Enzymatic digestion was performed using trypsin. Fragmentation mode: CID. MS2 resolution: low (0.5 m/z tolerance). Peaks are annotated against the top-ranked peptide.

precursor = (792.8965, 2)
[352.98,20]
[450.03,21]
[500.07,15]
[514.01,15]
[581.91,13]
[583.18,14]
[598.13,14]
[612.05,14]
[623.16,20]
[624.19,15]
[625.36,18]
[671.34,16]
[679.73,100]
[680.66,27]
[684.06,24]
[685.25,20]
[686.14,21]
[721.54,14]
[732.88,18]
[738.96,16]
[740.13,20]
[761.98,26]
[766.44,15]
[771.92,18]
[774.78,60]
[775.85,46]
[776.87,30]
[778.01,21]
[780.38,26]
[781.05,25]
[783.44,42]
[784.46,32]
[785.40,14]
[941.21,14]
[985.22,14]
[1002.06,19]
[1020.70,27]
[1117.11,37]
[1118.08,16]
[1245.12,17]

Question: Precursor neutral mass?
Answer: The calculation (m/z − 1.00728) × 2 returns 1583.778 Da.

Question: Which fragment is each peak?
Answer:
y5: 684.06
y8: 1002.06
y9: 1117.11
y10: 1245.12
y11(2+): 679.73
b5: 583.18
y3 or b4-18: 450.03
y10(2+) or b6-17: 623.16
precursor-18(2+): 783.44
y9 iso1: 1118.08

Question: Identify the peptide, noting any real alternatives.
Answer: IILQDGC[Carbamidomethyl]TSFFQR (prob. 99%)

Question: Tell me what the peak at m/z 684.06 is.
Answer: The peak at m/z 684.06 is the ion y5, which here means the last 5 residues (SFFQR), charge 1+.

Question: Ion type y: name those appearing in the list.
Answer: y5, y8, y9, y10 and y11.

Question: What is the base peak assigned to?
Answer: m/z 679.73 is y11(2+): the last 11 residues (LQDGCTSFFQR), charge 2+.